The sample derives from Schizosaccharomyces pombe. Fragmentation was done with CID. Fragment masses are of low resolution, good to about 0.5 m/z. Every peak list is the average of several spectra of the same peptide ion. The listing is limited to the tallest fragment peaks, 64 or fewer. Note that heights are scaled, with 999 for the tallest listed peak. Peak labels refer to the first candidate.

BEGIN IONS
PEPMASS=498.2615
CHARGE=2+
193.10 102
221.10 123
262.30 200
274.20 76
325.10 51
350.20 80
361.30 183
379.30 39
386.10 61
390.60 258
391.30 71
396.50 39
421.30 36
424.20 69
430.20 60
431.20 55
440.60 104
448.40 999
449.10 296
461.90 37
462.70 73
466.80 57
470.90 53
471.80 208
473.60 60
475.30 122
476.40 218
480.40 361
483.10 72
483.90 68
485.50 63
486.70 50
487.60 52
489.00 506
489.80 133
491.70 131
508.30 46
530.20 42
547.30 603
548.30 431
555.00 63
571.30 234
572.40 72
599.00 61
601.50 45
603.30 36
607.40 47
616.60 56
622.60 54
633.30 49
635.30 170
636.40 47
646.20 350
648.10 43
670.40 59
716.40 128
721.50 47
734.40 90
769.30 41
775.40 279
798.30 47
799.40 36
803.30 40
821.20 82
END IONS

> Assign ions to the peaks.
y2+ 262.30 | y3+ 361.30 | y4+ 448.40 | y5+ 547.30 | y6+ 646.20 | y7+ 775.40 | b2+ 221.10 | b3+ 350.20 | b4+ 449.10 | b6+ 635.30 | b7+ 734.40 | b8+ 821.20 | y4-H2O+ 430.20 | b7-H2O+ 716.40 | a2+ 193.10 | precursor-H2O++ 489.00 | b6+ 13C 636.40

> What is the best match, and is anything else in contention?
GYEVVSVSR
Confidence: 99%
Other possibilities: none

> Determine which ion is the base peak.
The ion y4+ gives the peak at m/z 448.40; it corresponds to the last 4 residues (SVSR), charge 1+.

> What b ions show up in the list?
b2, b3, b4, b6, b7 and b8.

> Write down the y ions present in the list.
y2, y3, y4, y5, y6 and y7.

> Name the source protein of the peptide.
Ubiquinone biosynthesis protein coq11, mitochondrial (coq11, O74482), residues 24 to 32.